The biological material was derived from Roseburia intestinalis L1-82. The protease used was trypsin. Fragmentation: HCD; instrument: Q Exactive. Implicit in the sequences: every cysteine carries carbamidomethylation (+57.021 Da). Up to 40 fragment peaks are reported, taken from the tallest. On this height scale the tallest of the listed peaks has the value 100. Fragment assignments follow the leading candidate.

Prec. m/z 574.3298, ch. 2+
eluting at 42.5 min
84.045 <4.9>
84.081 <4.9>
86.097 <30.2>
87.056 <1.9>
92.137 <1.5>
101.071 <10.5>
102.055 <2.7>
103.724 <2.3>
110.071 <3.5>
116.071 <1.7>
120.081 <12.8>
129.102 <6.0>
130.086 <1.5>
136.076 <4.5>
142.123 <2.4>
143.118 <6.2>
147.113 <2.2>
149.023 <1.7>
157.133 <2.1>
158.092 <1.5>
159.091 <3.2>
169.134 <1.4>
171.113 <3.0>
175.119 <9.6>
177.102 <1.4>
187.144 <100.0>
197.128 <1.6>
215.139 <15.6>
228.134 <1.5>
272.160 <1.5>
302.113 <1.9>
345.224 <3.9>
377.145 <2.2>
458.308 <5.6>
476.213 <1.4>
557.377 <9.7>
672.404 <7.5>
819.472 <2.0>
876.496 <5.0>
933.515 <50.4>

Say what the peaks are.
86.097 (imm. L/I) | 120.081 (imm. F) | 143.118 (int. LG-CO) | 158.092 (y1-NH3) | 171.113 (int. LG) | 175.119 (y1) | 187.144 (a2) | 197.128 (b2-H2O) | 215.139 (b2) | 228.134 (int. LGG) | 272.160 (b3) | 345.224 (y3) | 377.145 (int. GGFD) | 458.308 (y4) | 557.377 (y5) | 672.404 (y6) | 819.472 (y7) | 876.496 (y8) | 933.515 (y9)

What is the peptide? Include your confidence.
TLGGFDVLAVR
Conf.: 0.99